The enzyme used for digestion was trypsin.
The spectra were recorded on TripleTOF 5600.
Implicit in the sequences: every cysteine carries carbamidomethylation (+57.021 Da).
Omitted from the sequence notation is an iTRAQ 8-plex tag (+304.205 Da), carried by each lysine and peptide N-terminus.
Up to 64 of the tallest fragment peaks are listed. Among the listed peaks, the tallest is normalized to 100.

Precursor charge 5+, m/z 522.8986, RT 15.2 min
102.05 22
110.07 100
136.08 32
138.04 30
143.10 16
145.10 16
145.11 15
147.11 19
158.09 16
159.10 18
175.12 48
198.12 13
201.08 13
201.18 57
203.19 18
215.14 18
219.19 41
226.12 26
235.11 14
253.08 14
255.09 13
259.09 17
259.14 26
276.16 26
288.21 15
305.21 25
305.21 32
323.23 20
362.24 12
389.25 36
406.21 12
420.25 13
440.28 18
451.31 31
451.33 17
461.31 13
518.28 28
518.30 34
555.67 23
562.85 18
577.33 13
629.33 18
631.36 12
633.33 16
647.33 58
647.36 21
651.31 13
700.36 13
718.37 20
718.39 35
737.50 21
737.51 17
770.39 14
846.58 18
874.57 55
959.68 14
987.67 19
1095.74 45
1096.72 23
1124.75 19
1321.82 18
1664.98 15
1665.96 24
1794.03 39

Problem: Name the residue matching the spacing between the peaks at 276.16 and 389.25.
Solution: The separation is 113.09, consistent with leucine or isoleucine (L/I) at residue mass 113.08.

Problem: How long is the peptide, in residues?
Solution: It has 17 residues.

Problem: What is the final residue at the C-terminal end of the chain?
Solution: It is arginine (R).

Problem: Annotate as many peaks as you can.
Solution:
110.07: imm. H
158.09: y1-NH3
175.12: y1
259.14: y2-NH3
276.16: y2
389.25: y3
555.67: b9+++
562.85: b4++
629.33: y5-H2O
647.33: y5
700.36: y6-H2O
718.37: y6
737.51: b1
846.58: a2
874.57: b2
959.68: a3
987.67: b3
1664.98: b9
1794.03: b10

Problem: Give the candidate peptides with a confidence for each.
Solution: KHIHPQLSDEVAEELTR
Conf.: 99%
Runners-up: none in contention

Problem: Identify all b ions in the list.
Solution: b1, b2, b3, b4, b9 and b10.

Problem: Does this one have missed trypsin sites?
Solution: The enzyme failed to cut after K1, giving a count of 1.

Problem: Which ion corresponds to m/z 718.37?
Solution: For m/z 718.37, the assignment is y6: the last 6 residues (AEELTR), charge 1+.

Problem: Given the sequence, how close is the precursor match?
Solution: Calculated m/z 522.8950 implies an error of +6.9 ppm.